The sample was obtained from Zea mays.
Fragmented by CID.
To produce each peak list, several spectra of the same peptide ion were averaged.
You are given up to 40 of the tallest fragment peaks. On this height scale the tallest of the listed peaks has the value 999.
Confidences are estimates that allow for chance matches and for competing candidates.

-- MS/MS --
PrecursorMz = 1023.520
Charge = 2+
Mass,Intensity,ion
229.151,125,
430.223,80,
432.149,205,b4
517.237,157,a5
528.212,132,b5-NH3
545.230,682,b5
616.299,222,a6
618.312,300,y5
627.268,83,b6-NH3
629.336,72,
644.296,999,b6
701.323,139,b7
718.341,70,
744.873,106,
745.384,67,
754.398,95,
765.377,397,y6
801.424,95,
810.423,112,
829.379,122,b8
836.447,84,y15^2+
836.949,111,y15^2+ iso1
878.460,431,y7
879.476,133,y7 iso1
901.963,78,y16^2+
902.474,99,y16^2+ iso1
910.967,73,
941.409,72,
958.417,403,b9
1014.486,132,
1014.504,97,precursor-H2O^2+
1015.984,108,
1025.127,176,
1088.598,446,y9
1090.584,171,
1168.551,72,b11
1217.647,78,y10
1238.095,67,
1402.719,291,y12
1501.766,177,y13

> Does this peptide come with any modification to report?
None.

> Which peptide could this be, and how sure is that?
DQMGLVGQEPILFNDTIR
Conf.: high, 99%
Alternatives: nothing close

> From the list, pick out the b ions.
b4, b5, b6, b7, b8, b9 and b11.

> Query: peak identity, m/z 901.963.
At m/z 901.963: y16^2+, corresponding to the last 16 residues (MGLVGQEPILFNDTIR), charge 2+.